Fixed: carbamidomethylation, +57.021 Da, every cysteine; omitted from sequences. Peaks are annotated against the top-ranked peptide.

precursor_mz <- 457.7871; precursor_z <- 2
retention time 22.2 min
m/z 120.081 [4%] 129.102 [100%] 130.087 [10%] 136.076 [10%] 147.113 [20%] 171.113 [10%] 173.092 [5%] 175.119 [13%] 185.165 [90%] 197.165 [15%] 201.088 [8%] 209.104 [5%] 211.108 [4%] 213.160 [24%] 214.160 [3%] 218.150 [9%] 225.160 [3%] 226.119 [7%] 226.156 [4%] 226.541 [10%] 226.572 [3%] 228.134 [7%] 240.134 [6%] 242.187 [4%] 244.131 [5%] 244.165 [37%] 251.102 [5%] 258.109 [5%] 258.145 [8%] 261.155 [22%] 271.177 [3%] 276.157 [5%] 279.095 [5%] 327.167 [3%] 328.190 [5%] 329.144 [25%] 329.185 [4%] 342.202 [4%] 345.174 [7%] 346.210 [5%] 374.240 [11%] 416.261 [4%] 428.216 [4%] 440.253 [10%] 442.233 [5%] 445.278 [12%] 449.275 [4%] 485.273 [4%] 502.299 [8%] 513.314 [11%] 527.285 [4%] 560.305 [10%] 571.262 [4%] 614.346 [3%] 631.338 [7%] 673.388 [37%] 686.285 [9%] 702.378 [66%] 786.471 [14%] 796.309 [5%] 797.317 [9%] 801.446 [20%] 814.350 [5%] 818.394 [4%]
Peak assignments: 129.102 (y(1)-18); 130.087 (y(1)-17); 147.113 (y(1)); 218.150 (y(2)); 225.160 (b(2)-17); 242.187 (b(2)); 328.190 (y(6)-18^2+); 329.185 (y(3)-17); 346.210 (y(3)); 445.278 (y(4)); 449.275 (prec-17^2+); 560.305 (y(5)); 673.388 (y(6)); 786.471 (y(7))
Candidate peptides:
1) KILDVQAK | 99%
Matched intensity: 30%
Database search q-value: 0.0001
Protein: LPP20 lipoprotein (Ferpe_0930, H9UBZ8)
Protein positions: 558-565
Protein's organism: Fervidobacterium pennivorans
Further peaks fit a co-eluting peptide: IVAEQINK (2+), giving 213.160 (b(2)); 261.155 (y(2)); 374.240 (y(3)); 502.299 (y(4)); 631.338 (y(5)); 702.378 (y(6)); 801.446 (y(7))

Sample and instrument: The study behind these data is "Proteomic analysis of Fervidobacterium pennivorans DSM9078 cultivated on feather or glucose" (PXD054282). The sample was sourced from Fervidobacterium pennivorans DSM 9078. Sample conditions: strain: DSM 9078; genome: CP003260. Protease: trypsin. Instrument of acquisition: Orbitrap Exploris 480.